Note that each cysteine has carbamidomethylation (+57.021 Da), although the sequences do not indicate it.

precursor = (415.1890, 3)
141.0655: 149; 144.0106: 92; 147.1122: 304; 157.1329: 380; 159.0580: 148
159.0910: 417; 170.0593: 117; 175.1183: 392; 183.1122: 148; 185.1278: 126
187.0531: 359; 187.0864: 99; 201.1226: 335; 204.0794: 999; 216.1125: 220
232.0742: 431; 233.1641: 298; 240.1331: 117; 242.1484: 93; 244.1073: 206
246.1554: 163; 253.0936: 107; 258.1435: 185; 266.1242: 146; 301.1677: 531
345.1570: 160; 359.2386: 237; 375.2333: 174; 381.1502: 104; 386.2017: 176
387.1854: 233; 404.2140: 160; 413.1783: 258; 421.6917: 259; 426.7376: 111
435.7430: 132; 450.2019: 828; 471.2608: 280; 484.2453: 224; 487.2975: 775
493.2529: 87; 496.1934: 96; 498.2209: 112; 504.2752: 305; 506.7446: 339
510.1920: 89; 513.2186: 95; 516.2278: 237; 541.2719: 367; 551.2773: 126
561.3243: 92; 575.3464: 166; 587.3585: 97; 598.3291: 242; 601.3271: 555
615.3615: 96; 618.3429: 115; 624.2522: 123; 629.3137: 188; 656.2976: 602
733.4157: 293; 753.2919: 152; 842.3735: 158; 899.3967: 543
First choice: CALGWDHQEK 0.99
Elemental formula: C53H78N16O17S
Theoretical neutral mass: 1242.5452 Da
Mass error: +0.0 ppm
Share of listed intensity explained: 50%
Bond coverage: 7 of 9
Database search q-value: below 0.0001
Taxon: Homo sapiens
Residues the ladder does not order: C1-A2, Q8-E9
Assigned peaks: 147.1122 (y1); 157.1329 (internal AL-CO); 159.0910 (immonium W); 185.1278 (internal AL); 204.0794 (a2); 216.1125 (internal GW-CO); 232.0742 (b2); 242.1484 (internal ALG); 244.1073 (internal GW); 253.0936 (internal DH); 258.1435 (y2-H2O); 266.1242 (internal HQ); 345.1570 (b3); 381.1502 (internal DHQ); 386.2017 (y3-H2O); 387.1854 (y3-NH3); 404.2140 (y3); 413.1783 (y6-NH3 2+); 421.6917 (y6 2+); 450.2019 (y7 2+); 496.1934 (internal GWDH); 506.7446 (y8 2+); 510.1920 (internal DHQE); 541.2719 (y4); 656.2976 (y5); 842.3735 (y6); 899.3967 (y7)

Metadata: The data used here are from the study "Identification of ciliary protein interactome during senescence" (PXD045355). The sample was taken from Homo sapiens. Sample conditions: strain: RPTEC/TERT1; material: renal proximal tubular epithelial cells; genotype: APEX2 only; extract: streptavidin enrichment of biotinylated proteins. Digestion enzyme: trypsin. MS instrument: Q Exactive.